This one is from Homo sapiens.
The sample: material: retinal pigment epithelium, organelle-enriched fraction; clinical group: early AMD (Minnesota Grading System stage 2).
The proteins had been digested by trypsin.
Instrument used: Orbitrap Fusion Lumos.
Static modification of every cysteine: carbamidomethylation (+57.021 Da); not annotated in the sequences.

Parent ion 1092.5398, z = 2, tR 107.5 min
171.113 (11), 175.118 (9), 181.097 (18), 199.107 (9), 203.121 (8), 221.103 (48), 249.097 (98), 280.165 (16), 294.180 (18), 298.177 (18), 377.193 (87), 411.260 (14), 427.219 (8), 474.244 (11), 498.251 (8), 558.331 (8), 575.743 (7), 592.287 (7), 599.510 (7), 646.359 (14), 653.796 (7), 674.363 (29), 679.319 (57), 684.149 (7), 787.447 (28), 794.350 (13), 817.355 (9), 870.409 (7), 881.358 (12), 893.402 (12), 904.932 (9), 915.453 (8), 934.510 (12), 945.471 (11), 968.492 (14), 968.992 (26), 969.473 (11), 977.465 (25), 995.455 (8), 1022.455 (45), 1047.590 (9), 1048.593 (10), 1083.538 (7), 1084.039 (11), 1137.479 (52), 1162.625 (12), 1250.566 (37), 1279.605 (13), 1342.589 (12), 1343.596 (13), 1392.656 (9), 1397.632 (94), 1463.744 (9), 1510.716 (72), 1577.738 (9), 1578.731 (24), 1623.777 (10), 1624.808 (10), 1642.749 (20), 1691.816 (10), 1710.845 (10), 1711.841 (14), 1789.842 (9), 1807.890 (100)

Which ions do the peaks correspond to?
y1 = 175.118; y5 = 592.287; y6 = 679.319; y7 = 794.350; y8 = 893.402; y9 = 1022.455; y10 = 1137.479; y11 = 1250.566; y12 = 1397.632; y13 = 1510.716; y15 = 1710.845; y16 = 1807.890; y17++ = 968.492; b2 = 249.097; b3 = 377.193; b4 = 474.244; b6 = 674.363; b7 = 787.447; b8 = 934.510; b9 = 1047.590; b10 = 1162.625; a2 = 221.103; prec-H2O++ = 1083.538; prec-NH3++ = 1084.039; int(PSI-H2O) = 280.165; int(PSI) = 298.177; int(PSII) = 411.260; int(PSIIF) = 558.331; y17++ isotope = 968.992; b9 isotope = 1048.593; y15 isotope = 1711.841

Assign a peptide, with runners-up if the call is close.
(pyro)-QHKPSIIFIDEVDSLCGSR
ID confidence: 99%

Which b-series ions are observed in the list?
b2, b3, b4, b6, b7, b8, b9 and b10.

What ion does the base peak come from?
The peak at m/z 1807.890 is y16: the last 16 residues (PSIIFIDEVDSLCGSR), charge 1+.

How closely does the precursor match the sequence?
The computed m/z is 1092.5413; the error is therefore -1.4 ppm.

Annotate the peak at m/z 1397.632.
m/z 1397.632 is due to y12, that is, the last 12 residues (FIDEVDSLCGSR), charge 1+.